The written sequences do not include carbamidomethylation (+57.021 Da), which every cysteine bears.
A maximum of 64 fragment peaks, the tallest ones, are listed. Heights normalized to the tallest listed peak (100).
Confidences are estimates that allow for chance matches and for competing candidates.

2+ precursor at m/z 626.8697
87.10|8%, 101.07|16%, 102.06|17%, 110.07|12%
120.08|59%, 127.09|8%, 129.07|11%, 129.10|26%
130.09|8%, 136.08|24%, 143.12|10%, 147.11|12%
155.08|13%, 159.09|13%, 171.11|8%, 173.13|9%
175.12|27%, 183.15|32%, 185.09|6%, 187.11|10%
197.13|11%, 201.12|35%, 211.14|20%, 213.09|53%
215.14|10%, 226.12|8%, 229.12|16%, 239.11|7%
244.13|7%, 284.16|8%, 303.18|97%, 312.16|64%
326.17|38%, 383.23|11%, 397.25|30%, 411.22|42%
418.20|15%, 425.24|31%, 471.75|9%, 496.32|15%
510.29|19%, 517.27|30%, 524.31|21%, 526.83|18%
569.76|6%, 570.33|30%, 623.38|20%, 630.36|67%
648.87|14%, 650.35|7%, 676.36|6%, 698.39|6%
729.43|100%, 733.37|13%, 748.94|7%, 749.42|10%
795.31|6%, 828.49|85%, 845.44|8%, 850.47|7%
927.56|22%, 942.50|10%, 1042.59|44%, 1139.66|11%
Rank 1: LPDVVVLVDQR
Certainty: firm
Lower-ranked matches: n/a
PTMs: none; Molecular formula: C56H97N15O17; Error: +4.9 ppm; Share of listed intensity explained: 65%; Bond coverage: 10 of 10
Labelled peaks:
87.10|8% n/a, 101.07|16% imm. Q, 102.06|17% n/a, 110.07|12% n/a
120.08|59% n/a, 127.09|8% n/a, 129.07|11% n/a, 129.10|26% n/a
130.09|8% n/a, 136.08|24% n/a, 143.12|10% n/a, 147.11|12% n/a
155.08|13% n/a, 159.09|13% n/a, 171.11|8% n/a, 173.13|9% n/a
175.12|27% y1, 183.15|32% a2, 185.09|6% int. PD-CO, 187.11|10% n/a
197.13|11% n/a, 201.12|35% n/a, 211.14|20% b2, 213.09|53% int. PD
215.14|10% n/a, 226.12|8% n/a, 229.12|16% n/a, 239.11|7% n/a
244.13|7% n/a, 284.16|8% n/a, 303.18|97% y2, 312.16|64% int. PDV
326.17|38% b3, 383.23|11% n/a, 397.25|30% a4, 411.22|42% int. PDVV
418.20|15% y3, 425.24|31% b4, 471.75|9% n/a, 496.32|15% a5
510.29|19% int. PDVVV, 517.27|30% y4, 524.31|21% b5, 526.83|18% n/a
569.76|6% n/a, 570.33|30% y10++, 623.38|20% b6, 630.36|67% y5
648.87|14% n/a, 650.35|7% n/a, 676.36|6% n/a, 698.39|6% n/a
729.43|100% y6, 733.37|13% n/a, 748.94|7% n/a, 749.42|10% n/a
795.31|6% n/a, 828.49|85% y7, 845.44|8% n/a, 850.47|7% n/a
927.56|22% y8, 942.50|10% n/a, 1042.59|44% y9, 1139.66|11% n/a

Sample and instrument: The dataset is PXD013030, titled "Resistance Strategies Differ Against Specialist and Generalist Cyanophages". Sample conditions: organism: Synechococcus; treatment: cyanophage infection. Cleavage enzyme: trypsin. Mass spectrometer Q Exactive, fragmentation HCD.